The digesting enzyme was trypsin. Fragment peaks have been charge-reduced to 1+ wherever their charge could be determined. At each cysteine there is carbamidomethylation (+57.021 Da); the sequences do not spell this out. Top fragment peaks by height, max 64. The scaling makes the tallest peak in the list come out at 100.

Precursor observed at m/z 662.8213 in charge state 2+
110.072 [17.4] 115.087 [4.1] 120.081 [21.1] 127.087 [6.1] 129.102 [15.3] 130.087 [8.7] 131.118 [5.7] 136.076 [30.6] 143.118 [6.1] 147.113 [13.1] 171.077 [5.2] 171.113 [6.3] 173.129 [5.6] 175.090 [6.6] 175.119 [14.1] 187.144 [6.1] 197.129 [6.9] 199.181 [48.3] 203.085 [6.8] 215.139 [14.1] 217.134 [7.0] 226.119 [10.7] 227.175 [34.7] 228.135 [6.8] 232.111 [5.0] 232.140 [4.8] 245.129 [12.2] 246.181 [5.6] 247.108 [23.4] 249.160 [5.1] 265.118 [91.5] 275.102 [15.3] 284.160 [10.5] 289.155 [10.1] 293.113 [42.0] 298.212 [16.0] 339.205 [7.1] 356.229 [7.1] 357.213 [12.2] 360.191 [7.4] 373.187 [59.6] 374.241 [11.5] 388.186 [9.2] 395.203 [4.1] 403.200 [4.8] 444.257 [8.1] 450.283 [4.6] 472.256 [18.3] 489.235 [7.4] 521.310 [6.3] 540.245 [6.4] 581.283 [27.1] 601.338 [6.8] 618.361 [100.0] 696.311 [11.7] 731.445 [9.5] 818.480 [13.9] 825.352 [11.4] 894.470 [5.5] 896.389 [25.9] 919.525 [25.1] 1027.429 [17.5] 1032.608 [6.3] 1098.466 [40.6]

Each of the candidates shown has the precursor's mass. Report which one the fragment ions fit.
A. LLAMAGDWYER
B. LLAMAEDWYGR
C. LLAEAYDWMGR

Chosen: B (LLAMAEDWYGR). Number of matched b and y ions: 7 for A, 11 for B and 6 for C.

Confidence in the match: 99%
Labelled peaks:
175.119: y1
232.140: y2
395.203: y3
581.283: y4
696.311: y5
825.352: y6
896.389: y7
1027.429: y8
1098.466: y9
227.175: b2
298.212: b3
199.181: a2
136.076: Imm-Y